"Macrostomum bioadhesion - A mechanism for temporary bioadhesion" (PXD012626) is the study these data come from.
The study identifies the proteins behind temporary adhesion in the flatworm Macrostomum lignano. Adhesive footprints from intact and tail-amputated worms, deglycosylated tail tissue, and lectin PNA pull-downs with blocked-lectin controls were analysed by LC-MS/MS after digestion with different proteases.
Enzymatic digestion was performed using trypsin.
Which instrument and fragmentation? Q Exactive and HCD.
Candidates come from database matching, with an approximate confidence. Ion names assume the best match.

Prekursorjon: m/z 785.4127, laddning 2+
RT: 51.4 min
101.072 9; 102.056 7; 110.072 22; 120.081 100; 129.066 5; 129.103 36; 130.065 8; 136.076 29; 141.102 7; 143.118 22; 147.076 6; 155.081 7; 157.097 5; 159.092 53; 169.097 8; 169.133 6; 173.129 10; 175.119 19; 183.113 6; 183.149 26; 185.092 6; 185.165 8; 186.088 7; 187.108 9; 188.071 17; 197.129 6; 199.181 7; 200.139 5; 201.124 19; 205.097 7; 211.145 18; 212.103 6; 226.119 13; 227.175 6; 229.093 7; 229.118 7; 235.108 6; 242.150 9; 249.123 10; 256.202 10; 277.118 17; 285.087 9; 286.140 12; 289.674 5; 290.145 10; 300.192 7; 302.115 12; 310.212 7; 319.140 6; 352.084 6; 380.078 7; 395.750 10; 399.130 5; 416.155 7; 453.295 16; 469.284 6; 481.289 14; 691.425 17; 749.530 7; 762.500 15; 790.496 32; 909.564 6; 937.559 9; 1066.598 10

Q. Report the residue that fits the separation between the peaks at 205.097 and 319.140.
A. For a gap of 114.043, the match is asparagine (N), with residue mass 114.043.

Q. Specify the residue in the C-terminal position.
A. The residue is tryptophan (W).

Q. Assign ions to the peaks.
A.
  205.097 y(1) +W
  319.140 y(2) +N
  481.289 b(5)
  691.425 b(7) +PL
  790.496 b(8) +V
  395.750 b(8) 2+
  937.559 b(9) +F
  469.284 b(9) 2+
  1066.598 b(10) +E
  302.115 y(2)-NH3
  416.155 y(3)-NH3
  453.295 a(5)
  762.500 a(8)
  909.564 a(9)
  226.119 internal PAG
  310.212 internal VPL
  102.056 imm E
  120.081 imm F
  159.092 imm W

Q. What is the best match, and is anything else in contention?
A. RPAGVPLVFEANNW
Confidence: 99%

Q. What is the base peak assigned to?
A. m/z 120.081 is labelled imm F, which refers to the immonium ion of phenylalanine.

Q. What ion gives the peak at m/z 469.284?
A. The m/z 469.284 peak is b(9) 2+, meaning the first 9 residues (RPAGVPLVF), charge 2+.

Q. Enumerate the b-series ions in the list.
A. b5, b7, b8, b9 and b10.